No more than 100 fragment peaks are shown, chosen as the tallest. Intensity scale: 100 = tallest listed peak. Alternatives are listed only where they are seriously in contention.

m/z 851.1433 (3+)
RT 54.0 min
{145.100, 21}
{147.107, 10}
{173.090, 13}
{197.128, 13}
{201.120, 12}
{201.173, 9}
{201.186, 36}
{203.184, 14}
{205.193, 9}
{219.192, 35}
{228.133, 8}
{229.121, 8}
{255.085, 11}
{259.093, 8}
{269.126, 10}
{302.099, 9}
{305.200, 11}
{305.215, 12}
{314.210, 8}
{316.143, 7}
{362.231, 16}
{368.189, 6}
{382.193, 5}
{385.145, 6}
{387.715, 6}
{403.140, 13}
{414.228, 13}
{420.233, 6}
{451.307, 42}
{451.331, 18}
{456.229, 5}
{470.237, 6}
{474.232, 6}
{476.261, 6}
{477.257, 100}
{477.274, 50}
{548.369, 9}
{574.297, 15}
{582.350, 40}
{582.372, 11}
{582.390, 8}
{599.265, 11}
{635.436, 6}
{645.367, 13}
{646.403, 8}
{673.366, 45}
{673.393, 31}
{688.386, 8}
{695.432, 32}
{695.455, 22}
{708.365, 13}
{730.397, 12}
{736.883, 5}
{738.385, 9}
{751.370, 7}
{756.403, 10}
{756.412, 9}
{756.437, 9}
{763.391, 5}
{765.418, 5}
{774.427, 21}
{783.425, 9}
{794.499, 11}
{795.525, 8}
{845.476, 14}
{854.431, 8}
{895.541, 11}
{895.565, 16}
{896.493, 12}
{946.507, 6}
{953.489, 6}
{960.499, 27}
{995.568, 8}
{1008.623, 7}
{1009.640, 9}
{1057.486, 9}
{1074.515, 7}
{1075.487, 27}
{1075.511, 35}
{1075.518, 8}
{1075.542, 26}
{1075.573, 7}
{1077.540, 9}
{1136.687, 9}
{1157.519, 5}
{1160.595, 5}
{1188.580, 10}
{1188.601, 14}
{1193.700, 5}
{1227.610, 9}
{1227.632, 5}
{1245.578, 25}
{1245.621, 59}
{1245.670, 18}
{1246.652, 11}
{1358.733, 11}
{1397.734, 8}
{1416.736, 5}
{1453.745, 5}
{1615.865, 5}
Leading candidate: [iTRAQ8plex]-GDPVTADDLGLGGALTVLMK[iTRAQ8plex]
Estimated confidence: 0.99
Mods: an iTRAQ 8-plex tag on the N-terminus and an iTRAQ 8-plex tag on K20 | Formula: C98[13C]14H191N27[15N]2O35S | Precursor mass error: -4.2 ppm | Intensity explained: 34% | Bonds covered: 16 of 19 | Measured neutral mass: 2550.408 Da
Ions assigned: internal GLG (228.133), internal ADD (302.099), b(1)+ (362.231), b(2)+ (477.257), y(2)+ (582.350), internal PVTADD (599.265), b(4)+ (673.393), y(3)+ (695.432), b(5)-H2O+ (756.412), b(5)+ (774.427), y(4)+ (794.499), b(6)+ (845.476), y(5)+ (895.565), b(7)+ (960.499), y(6)+ (1008.623), b(8)+ (1075.518), y(8)+ (1136.687), b(9)+ (1188.601), y(9)+ (1193.700), b(10)-H2O+ (1227.610), b(10)+ (1245.621), b(11)+ (1358.733), b(12)-H2O+ (1397.734)

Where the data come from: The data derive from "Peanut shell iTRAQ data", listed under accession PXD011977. Species: Arachis hypogaea. Sample details: run type: fraction series; material: shell; extract: high-pH reversed-phase peptide fraction; itraq channels: mixed treatment conditions. Digestion protease: trypsin. The instrument in this experiment was TripleTOF 5600.